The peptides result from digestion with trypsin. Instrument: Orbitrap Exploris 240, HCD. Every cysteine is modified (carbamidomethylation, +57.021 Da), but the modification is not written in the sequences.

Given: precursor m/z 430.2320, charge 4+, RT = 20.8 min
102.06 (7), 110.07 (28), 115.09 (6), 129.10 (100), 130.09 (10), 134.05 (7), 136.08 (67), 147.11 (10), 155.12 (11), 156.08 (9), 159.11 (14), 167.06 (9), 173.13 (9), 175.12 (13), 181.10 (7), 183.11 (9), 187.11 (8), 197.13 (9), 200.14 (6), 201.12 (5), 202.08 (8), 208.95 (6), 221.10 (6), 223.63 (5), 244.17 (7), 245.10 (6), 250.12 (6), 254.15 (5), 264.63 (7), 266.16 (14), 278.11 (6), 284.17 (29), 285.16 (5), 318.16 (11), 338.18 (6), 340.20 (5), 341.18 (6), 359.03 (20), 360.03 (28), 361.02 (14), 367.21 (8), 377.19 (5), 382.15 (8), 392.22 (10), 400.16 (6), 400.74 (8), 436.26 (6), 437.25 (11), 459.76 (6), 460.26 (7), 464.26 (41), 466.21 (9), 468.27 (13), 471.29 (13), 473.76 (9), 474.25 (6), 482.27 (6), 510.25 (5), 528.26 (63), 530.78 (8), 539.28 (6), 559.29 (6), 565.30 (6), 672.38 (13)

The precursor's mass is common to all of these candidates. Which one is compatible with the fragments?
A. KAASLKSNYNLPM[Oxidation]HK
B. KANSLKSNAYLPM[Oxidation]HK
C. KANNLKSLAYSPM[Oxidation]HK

A, peptide KAASLKSNYNLPM[Oxidation]HK. Matches among the b and y ions: 9 for A, 6 for B and 5 for C.

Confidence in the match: firm
Peak identities:
147.11  y1+
284.17  y2+
528.26  y4+
264.63  y4++
200.14  b2+
471.29  b5+
400.74  b8++
482.27  b9++
539.28  b10++
129.10  y1-H2O+
130.09  y1-NH3+
266.16  y2-H2O+
367.21  y3-CH4SO+
464.26  y4-CH4SO+
510.25  y4-H2O+
183.11  b2-NH3+
254.15  b3-NH3+
340.20  b4-H2O+
341.18  b4-NH3+
392.22  b8-NH3++
473.76  b9-NH3++
530.78  b10-NH3++
382.15  internal PM[Oxidation]H
110.07  Imm-H
136.08  Imm-Y